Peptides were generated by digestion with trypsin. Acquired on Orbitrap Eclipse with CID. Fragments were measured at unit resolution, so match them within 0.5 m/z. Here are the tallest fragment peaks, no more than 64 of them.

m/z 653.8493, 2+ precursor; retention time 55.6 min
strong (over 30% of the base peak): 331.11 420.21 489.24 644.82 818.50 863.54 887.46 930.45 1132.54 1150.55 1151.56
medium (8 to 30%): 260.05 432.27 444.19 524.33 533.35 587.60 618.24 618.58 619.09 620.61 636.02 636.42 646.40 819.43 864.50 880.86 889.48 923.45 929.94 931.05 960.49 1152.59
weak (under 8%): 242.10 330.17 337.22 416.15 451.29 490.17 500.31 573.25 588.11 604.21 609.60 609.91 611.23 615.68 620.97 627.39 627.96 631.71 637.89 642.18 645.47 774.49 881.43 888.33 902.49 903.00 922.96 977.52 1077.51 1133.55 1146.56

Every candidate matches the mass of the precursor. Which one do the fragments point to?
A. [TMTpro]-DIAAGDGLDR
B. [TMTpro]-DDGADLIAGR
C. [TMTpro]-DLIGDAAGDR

Candidate C: [TMTpro]-DLIGDAAGDR.

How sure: 0.99
Ions assigned: y_3-NH3 (330.17); y_7^2 (331.11); b_1 (420.21); y_9^2 (444.19); y_5 (489.24); y_5 13C (490.17); b_2 (533.35); y_6 (604.21); p-H2O^2 (644.82); b_3 (646.40); y_8 (774.49); b_5 (818.50); b_5 13C (819.43); y_9 (887.46); y_9 13C (888.33); b_6 (889.48); b_7 (960.49); b_9 (1132.54); b_9 13C (1133.55)